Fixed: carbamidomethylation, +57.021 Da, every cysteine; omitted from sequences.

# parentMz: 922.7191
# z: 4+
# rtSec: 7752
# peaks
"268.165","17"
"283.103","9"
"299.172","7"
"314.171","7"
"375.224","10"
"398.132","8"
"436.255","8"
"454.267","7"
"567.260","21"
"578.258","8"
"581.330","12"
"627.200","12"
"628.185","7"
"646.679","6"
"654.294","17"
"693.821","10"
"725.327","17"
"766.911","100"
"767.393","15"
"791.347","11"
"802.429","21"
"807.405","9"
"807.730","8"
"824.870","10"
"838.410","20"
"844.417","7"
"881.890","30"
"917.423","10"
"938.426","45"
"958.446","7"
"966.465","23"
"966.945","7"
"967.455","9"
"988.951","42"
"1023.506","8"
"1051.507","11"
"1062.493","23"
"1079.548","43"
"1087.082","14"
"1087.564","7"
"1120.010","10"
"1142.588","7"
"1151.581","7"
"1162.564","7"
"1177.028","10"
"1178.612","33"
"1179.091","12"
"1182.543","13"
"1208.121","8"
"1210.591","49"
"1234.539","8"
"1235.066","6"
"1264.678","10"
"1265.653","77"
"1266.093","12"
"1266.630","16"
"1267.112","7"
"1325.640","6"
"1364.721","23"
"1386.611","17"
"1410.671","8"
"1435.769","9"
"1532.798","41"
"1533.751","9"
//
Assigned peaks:
mz,ion
375.224,y3 +KDI
1210.591,y20(2+)
807.405,y20(3+)
299.172,b3 +LNA
1266.093,y21-NH3(2+)
1532.798,b15-H2O
966.465,b18-NH3(2+)
Proposed peptide: LNATNIELATVQPGQNFHM(+15.99)FTKEELEEVIKDI 0.60
Probably mixed in: ELAPAVSVLQLFCSSPK [z=2] - b3 314.171, y5 578.258, b6 581.330, y6 725.327, y7 838.410, y11 1265.653, y12 1364.721, y13 1435.769

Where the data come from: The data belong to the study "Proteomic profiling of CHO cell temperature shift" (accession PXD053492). The sample derives from Cricetulus griseus. Sample conditions: strain: CHO-K1 (monoclonal antibody producing); material: cells; medium: SFM-II; treatment: 37 °C (no shift). Protease for the digest: trypsin. The peptide ions were fragmented by HCD; the mass spectrometer was Orbitrap Eclipse.